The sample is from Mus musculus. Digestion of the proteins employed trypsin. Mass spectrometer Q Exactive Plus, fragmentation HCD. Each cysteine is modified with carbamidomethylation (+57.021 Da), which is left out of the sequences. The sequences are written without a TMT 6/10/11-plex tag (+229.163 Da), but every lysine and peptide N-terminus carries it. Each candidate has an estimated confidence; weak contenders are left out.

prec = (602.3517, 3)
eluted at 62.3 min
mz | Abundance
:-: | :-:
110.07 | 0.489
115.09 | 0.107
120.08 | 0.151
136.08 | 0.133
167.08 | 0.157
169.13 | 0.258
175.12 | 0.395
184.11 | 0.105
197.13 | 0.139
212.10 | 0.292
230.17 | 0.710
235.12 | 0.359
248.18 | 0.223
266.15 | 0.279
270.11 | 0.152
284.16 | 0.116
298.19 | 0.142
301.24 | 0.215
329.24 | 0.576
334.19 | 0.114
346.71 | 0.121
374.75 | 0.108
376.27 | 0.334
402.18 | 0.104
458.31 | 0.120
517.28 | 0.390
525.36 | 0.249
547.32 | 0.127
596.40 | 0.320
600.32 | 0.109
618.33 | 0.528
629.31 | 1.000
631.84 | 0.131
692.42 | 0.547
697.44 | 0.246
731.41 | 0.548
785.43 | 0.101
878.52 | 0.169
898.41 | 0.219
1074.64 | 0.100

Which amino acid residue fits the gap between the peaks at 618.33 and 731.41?
The observed gap, 113.08, agrees with the residue mass of leucine or isoleucine (L/I), 113.08.

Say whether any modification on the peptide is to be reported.
Modifications to report: none.

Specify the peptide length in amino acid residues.
Its length is 15 residues.

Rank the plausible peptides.
- ATDTLPVSVPHVIAR (very strong)

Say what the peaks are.
110.07 imm. H; 175.12 y1; 230.17 cleaved tag; 266.15 PVS-18 internal; 284.16 PVS internal; 298.19 y5^2; 334.19 VPH internal; 346.71 y6^2; 458.31 y4; 517.28 b3; 600.32 b4-18; 618.33 b4; 692.42 y6; 731.41 b5; 878.52 y8; 1074.64 y10

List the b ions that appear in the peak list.
b3, b4 and b5.